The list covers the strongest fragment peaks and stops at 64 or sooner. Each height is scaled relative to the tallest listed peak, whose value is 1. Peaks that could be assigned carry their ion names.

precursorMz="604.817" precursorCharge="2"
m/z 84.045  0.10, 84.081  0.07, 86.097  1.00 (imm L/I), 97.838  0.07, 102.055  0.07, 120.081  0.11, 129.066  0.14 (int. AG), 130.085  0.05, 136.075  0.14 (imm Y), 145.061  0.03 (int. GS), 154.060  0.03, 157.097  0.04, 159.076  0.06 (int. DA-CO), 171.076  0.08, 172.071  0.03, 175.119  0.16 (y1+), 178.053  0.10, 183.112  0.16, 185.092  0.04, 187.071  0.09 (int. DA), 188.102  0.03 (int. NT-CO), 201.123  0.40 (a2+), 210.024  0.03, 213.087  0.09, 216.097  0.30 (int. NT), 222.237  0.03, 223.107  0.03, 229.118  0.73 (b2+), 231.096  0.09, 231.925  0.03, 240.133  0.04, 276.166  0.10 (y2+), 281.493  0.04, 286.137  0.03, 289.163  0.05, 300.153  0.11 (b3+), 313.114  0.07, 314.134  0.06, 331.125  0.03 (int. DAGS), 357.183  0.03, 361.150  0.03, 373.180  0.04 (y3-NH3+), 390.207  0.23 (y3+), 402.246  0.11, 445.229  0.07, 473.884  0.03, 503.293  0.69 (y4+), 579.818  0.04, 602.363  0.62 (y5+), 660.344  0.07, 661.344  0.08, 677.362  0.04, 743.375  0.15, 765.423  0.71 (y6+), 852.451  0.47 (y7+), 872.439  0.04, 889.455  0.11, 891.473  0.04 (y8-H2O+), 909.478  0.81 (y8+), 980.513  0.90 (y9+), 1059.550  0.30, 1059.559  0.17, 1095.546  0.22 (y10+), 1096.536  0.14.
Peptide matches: {"LDAGSYVLNTR": "99%"}
PTMs: none
Formula: C52H85N15O18
Monoisotopic mass: 1207.6197 Da
Cleavages seen: 10 of 10
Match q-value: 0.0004
From protein: Elongation factor G (fusA, A0A1M5L9A9)
Location: 354-364
Species: Flavobacterium johnsoniae
Stretches of unproven order: none

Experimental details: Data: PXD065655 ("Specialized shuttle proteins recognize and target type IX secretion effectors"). Taxon: Flavobacterium johnsoniae. Sample conditions: strain: CJ1827 (streptomycin-resistant derivative of ATCC 17061); material: cell lysate; medium: Casitone Yeast Extract (CYE); extract: anti-GFP co-immunoprecipitation after DSSO cross-linking. Peptides were generated by digestion with trypsin. The data come from Q Exactive Plus. Where isotope peaks gave a fragment's charge, it was converted to its singly charged m/z.